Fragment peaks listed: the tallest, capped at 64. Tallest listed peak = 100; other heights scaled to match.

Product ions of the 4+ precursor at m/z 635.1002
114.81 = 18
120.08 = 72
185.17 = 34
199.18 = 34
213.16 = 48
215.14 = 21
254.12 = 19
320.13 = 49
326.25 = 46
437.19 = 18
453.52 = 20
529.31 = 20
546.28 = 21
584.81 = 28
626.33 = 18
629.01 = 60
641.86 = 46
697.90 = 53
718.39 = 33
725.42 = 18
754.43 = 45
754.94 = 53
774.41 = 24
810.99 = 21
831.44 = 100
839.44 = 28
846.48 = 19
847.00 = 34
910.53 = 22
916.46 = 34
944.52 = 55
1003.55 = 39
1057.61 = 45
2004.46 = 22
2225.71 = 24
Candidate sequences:
- DGFVIGEGAAILILETLEHAQGRK [90%]
Calculated mass: 2536.3649 Da
Backbone bonds with an ion: 8 of 23
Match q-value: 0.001
Observed mass: 2536.372 Da
Residues the ladder does not order: D1-F3, V4-I5, G6-E7, G8-A9, E15-K24
Peak assignments: Imm-F = 120.08, y12(2+) = 697.90, y13(2+) iso1 = 754.94, b3 = 320.13, y13(2+) = 754.43, y19(2+) = 1003.55, y10(2+) = 584.81, y17(2+) = 910.53, y14(2+) = 810.99, y15(2+) = 846.48
Probable second peptide in the scan: LVLLGSEAAAVAR/2 at m/z 635.38, with b2 = 213.16, b3 = 326.25, y8 = 774.41, y10 = 944.52, y11 = 1057.61

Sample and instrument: Sample organism: Desulfofundulus sp. TPOSR. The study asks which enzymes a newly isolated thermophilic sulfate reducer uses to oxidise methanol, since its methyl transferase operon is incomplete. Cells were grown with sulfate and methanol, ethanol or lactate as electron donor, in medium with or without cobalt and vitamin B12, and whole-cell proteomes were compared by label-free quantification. Sample details: strain: TPOSR (DSM 110707); genome: GCF_011393055.1; material: cells; treatment: lactate (20 mM) as electron donor; time: mid-exponential phase. Digestion enzyme: trypsin. The instrument was Orbitrap Exploris 480, and the fragmentation method was HCD.